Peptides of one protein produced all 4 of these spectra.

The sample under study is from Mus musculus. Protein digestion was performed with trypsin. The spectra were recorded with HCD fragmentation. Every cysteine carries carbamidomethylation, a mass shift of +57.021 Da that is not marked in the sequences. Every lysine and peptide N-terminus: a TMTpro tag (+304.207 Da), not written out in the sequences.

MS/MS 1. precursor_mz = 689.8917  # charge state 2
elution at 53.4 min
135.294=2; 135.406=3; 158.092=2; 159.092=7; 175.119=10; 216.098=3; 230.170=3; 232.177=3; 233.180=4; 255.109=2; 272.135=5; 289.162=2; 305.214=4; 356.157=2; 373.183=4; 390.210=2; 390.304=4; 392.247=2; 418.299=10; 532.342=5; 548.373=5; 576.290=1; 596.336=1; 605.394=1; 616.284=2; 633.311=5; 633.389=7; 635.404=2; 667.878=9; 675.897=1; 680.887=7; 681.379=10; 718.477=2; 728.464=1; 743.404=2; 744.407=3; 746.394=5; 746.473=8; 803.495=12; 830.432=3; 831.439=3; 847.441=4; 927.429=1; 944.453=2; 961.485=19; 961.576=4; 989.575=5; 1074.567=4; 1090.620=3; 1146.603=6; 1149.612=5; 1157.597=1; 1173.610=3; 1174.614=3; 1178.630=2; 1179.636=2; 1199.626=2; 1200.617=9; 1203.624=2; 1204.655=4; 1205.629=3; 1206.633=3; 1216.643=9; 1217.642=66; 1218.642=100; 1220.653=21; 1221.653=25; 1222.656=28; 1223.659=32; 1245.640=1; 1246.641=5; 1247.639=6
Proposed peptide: INTLGWTNR
Est. probability: 99%
Annotation: [(158.092, "y1-17"), (159.092, "imm. W"), (175.119, "y1"), (272.135, "y2-17"), (289.162, "y2"), (305.214, "intact tag"), (373.183, "y3-17"), (390.210, "y3"), (390.304, "a1"), (418.299, "b1"), (532.342, "b2"), (576.290, "y4"), (605.394, "a3"), (616.284, "y5-17"), (633.311, "y5"), (633.389, "b3"), (680.887, "prec-18^2+"), (681.379, "prec-17^2+"), (718.477, "a4"), (728.464, "b4-18"), (746.394, "y6"), (746.473, "b4"), (803.495, "b5"), (847.441, "y7"), (944.453, "y8-17"), (961.485, "y8"), (961.576, "a6"), (989.575, "b6"), (1090.620, "b7"), (1204.655, "b8")]

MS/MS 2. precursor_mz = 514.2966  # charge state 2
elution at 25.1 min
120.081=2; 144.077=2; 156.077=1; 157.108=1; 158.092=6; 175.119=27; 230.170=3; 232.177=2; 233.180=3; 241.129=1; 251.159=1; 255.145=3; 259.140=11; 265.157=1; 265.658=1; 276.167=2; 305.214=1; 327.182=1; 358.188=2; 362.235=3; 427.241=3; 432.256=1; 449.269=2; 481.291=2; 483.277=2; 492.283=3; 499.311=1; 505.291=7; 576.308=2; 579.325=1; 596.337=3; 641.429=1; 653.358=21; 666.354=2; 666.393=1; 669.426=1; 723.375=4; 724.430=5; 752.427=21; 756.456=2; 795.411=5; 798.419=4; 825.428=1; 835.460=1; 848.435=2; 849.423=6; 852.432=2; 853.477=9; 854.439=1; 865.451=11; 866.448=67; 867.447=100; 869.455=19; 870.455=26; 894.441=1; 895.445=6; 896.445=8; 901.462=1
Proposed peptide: GSFGVTR
Est. probability: 99%
Annotation: [(120.081, "imm. F"), (157.108, "y1-18"), (158.092, "y1-17"), (175.119, "y1"), (259.140, "y2-17"), (276.167, "y2"), (305.214, "intact tag"), (362.235, "b1"), (432.256, "y4"), (449.269, "b2"), (505.291, "prec-18^2+"), (579.325, "y5"), (596.337, "b3"), (653.358, "b4"), (666.354, "y6"), (724.430, "a5"), (752.427, "b5"), (835.460, "b6-18"), (853.477, "b6")]

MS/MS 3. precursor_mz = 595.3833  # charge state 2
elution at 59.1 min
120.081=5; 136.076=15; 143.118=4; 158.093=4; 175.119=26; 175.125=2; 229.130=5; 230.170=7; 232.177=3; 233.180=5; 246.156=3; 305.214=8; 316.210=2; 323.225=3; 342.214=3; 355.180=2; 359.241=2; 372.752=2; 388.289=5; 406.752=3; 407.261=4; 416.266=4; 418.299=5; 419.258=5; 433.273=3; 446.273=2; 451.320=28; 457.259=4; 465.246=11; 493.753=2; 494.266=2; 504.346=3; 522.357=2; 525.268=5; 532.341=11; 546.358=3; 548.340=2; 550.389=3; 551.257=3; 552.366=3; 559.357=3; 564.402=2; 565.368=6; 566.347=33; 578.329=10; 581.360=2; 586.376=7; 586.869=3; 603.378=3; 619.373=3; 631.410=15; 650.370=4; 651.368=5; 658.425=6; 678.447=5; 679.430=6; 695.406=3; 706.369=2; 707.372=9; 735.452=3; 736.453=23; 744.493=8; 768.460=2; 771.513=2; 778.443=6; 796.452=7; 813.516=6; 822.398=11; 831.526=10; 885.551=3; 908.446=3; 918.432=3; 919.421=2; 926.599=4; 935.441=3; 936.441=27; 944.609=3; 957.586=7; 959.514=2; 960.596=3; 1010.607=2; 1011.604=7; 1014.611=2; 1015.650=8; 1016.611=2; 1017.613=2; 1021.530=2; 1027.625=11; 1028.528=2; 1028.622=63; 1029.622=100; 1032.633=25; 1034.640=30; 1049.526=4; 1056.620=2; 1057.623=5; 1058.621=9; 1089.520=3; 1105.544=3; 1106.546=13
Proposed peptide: NIVISLAR
Est. probability: 99%
Annotation: [(158.093, "y1-17"), (175.119, "y1"), (229.130, "y2-17"), (246.156, "y2"), (305.214, "intact tag"), (342.214, "y3-17"), (359.241, "y3"), (419.258, "b1"), (446.273, "y4"), (504.346, "a2"), (532.341, "b2"), (559.357, "y5"), (586.376, "prec-18^2+"), (586.869, "prec-17^2+"), (631.410, "b3"), (658.425, "y6"), (744.493, "b4"), (771.513, "y7"), (813.516, "b5-18"), (831.526, "b5"), (926.599, "b6-18"), (944.609, "b6"), (1015.650, "b7")]

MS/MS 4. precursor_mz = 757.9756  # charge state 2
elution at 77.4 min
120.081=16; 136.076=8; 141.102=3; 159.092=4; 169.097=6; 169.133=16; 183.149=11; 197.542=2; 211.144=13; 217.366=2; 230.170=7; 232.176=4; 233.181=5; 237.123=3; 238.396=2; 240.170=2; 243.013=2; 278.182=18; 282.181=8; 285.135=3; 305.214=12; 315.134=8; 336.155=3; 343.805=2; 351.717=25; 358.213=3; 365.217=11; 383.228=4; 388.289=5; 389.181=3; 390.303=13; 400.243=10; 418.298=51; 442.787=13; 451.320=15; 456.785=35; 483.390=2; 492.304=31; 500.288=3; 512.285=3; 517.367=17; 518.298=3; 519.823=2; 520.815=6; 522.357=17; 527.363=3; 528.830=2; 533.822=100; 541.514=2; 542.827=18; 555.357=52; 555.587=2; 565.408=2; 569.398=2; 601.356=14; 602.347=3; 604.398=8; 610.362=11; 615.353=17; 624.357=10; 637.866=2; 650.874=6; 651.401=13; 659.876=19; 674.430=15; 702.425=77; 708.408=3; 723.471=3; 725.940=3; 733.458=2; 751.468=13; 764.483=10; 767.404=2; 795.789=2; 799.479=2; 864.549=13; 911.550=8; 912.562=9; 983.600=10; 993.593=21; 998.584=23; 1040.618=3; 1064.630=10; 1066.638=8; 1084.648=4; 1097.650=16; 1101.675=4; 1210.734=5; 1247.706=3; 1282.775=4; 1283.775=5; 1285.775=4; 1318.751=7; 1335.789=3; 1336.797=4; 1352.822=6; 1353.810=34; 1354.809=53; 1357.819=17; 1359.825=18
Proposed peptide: LVSFLEAK
Est. probability: 99%
Annotation: [(120.081, "imm. F"), (305.214, "intact tag"), (390.303, "a1"), (418.298, "b1"), (451.320, "y1"), (517.367, "b2"), (522.357, "y2"), (604.398, "b3"), (651.401, "y3"), (723.471, "a4"), (733.458, "b4-18"), (751.468, "b4"), (764.483, "y4"), (864.549, "b5"), (911.550, "y5"), (993.593, "b6"), (998.584, "y6"), (1064.630, "b7"), (1097.650, "y7")]

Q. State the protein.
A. Huntingtin (Htt, P42859).